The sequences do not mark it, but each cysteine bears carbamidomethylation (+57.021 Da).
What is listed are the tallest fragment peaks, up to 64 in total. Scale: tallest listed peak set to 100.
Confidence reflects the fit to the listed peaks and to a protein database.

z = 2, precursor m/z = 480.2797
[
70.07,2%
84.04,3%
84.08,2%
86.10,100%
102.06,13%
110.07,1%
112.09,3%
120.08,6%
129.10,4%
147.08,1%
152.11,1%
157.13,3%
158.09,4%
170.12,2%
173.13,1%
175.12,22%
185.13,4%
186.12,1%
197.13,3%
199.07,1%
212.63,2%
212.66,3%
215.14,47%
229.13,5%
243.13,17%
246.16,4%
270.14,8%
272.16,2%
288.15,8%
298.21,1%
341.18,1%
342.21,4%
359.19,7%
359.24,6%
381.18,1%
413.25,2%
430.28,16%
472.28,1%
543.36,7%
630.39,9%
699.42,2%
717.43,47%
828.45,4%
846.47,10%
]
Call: LESSLALAR
Est. probability: 0.99
Mods: none
Formula: C41H74N12O14
Calculated mass: 958.5447 Da
Explained intensity: 91%
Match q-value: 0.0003
Observed mass: 958.545 Da
Labelled peaks: y1 175.12; y2 246.16; y3 359.24; y4 430.28; y5 543.36; y6 630.39; y7 717.43; y8 846.47; b2 243.13; y1-NH3 158.09; y2-NH3 229.13; y3-NH3 342.21; y4-NH3 413.25; y7-H2O 699.42; y8-H2O 828.45; a2 215.14; int. LA-CO 157.13; int. LA 185.13; int. SSL-H2O 270.14; int. SSL 288.15; int. LAL 298.21; int. SSLA 359.19; Imm-E-H2O 84.04; Imm-L/I 86.10; Imm-E 102.06; Imm-R-NH3 112.09

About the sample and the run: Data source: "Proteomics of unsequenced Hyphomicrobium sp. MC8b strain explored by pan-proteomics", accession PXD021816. Sample origin: Hyphomicrobium sp. MC8b. Recorded for this sample: strain: MC8b; material: cells; medium: mineral minimal medium; time: exponential phase; genome: PRJEB40967. The proteins had been digested by trypsin. Instrument used: Q Exactive HF.